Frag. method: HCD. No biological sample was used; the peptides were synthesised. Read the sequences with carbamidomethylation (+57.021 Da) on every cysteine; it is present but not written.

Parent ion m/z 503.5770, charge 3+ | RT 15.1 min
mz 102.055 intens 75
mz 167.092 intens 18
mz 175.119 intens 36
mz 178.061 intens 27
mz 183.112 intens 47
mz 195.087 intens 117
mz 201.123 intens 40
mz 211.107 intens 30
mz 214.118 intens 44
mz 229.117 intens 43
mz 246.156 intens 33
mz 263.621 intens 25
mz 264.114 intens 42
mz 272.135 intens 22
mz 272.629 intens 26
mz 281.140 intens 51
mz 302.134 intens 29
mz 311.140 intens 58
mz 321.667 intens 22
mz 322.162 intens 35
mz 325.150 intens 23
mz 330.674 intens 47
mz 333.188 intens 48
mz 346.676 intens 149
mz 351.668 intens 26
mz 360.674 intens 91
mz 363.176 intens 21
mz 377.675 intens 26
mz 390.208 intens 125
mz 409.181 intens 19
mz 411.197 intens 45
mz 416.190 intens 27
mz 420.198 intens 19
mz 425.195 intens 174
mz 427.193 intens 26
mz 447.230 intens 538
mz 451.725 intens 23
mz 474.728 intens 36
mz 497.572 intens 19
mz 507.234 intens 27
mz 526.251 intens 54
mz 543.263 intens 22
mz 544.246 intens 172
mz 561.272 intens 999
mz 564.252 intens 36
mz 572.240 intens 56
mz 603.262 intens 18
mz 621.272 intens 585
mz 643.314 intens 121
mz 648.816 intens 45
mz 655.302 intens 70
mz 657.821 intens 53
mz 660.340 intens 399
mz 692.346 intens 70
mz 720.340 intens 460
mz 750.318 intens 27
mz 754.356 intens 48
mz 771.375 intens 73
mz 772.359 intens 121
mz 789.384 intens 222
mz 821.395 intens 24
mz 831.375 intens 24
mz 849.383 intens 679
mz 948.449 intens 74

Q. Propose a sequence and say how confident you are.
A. GHPAGSGGVEVNGGSAR [99%]

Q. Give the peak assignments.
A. 175.119 y1 | 246.156 y2 | 333.188 y3 | 390.208 y4 | 447.230 y5 | 561.272 y6 | 281.140 y6^2 | 660.340 y7 | 330.674 y7^2 | 789.384 y8 | 657.821 y15^2 | 195.087 b2 | 363.176 b4 | 420.198 b5 | 507.234 b6 | 564.252 b7 | 621.272 b8 | 311.140 b8^2 | 720.340 b9 | 360.674 b9^2 | 849.383 b10 | 425.195 b10^2 | 948.449 b11 | 474.728 b11^2 | 543.263 y6-H2O | 544.246 y6-NH3 | 272.135 y6-H2O^2 | 272.629 y6-NH3^2 | 643.314 y7-NH3 | 321.667 y7-H2O^2 | 322.162 y7-NH3^2 | 771.375 y8-H2O | 772.359 y8-NH3 | 648.816 y15-H2O^2 | 603.262 b8-H2O | 302.134 b8-H2O^2 | 351.668 b9-H2O^2 | 831.375 b10-H2O | 416.190 b10-H2O^2 | 167.092 a2 | 692.346 a9 | 497.572 prec-H2O^3 | 201.123 internal VE-CO | 211.107 internal VE-H2O | 214.118 internal VN | 229.117 internal VE | 427.193 internal PAGSGG | 102.055 imm. E

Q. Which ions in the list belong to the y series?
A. y1, y2, y3, y4, y5, y6, y7, y8 and y15.

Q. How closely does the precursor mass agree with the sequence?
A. Calculated m/z: 503.5782; error: -2.4 ppm.